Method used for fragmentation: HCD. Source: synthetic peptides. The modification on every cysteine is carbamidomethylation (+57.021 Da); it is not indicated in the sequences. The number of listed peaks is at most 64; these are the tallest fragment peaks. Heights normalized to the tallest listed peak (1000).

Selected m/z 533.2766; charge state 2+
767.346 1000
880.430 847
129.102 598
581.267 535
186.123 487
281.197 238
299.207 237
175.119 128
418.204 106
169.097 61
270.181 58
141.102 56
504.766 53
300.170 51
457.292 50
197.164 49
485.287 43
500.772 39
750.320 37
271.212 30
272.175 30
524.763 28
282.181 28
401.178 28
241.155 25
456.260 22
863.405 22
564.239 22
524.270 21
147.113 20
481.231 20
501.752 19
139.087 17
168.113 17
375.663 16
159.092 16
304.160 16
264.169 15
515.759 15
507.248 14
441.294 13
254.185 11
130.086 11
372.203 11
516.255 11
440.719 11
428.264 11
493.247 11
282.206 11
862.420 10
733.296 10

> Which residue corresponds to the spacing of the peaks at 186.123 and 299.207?
The gap equals 113.084 and corresponds to leucine or isoleucine (L/I), which has a residue mass of 113.084.

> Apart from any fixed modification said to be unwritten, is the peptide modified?
No modification to report.

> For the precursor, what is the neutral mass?
1064.539 Da, obtained as 2 × (m/z − 1.00728).

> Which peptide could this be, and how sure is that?
1. GKLWYNER (99%)

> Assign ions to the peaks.
y_1 = 175.12, y_2 = 304.16, y_3 = 418.20, y_4 = 581.27, y_5 = 767.35, y_6 = 880.43, y_6(2+) = 440.72, y_7(2+) = 504.77, b_2 = 186.12, b_3 = 299.21, b_4 = 485.29, y_3-NH3 = 401.18, y_4-NH3 = 564.24, y_5-NH3 = 750.32, y_5-NH3(2+) = 375.66, y_6-H2O = 862.42, y_6-NH3 = 863.41, b_2-H2O = 168.11, b_2-NH3 = 169.10, b_3-H2O = 281.20, b_3-NH3 = 282.18, a_3 = 271.21, a_4 = 457.29, precursor-H2O(2+) = 524.27, precursor-NH3(2+) = 524.76, internal-LW-CO = 272.18, internal-LW = 300.17, internal-KLW = 428.26, Imm-W = 159.09

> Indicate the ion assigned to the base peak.
m/z 767.346 represents y_5, namely the last 5 residues (WYNER), charge 1+.

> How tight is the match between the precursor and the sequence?
Error -1.6 ppm vs. calculated m/z 533.2774.